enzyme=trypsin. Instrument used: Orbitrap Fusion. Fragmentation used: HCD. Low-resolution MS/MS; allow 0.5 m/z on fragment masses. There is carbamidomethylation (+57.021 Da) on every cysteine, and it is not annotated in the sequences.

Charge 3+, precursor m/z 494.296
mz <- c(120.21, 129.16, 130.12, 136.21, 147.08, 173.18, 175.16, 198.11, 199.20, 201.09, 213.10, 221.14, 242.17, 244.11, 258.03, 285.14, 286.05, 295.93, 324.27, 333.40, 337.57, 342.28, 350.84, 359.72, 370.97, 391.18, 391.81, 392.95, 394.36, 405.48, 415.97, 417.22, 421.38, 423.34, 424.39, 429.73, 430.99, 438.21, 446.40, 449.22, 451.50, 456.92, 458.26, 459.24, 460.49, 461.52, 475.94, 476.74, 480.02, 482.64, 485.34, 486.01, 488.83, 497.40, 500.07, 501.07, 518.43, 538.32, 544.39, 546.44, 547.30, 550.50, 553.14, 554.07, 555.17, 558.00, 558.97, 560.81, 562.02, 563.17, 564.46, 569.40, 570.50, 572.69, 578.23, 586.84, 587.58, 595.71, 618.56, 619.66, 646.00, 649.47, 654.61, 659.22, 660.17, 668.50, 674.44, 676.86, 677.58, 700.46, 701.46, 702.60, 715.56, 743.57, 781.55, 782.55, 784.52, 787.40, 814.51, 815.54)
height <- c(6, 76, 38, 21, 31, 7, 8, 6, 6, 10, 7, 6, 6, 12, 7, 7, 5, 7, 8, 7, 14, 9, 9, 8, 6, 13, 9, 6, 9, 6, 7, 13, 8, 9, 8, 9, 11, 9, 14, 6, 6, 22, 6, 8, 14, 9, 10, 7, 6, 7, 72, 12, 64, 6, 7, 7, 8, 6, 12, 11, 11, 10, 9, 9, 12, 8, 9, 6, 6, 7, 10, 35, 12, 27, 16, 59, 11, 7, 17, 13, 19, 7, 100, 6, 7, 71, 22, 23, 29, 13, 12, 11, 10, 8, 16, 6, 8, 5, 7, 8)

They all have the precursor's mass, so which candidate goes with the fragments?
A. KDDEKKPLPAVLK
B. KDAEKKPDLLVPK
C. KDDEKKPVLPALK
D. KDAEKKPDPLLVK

Option D. Match counts for b and y ions: 9 for A, 13 for B, 8 for C and 16 for D.

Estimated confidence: 99%
Annotation:
  147.08 y1
  569.40 y5
  781.55 y7
  676.86 y12^2
  244.11 b2
  700.46 b6
  350.84 b6^2
  456.92 b8^2
  562.02 b10^2
  618.56 b11^2
  129.16 y1-H2O
  544.39 a5
  570.50 y5 isotope
  782.55 y7 isotope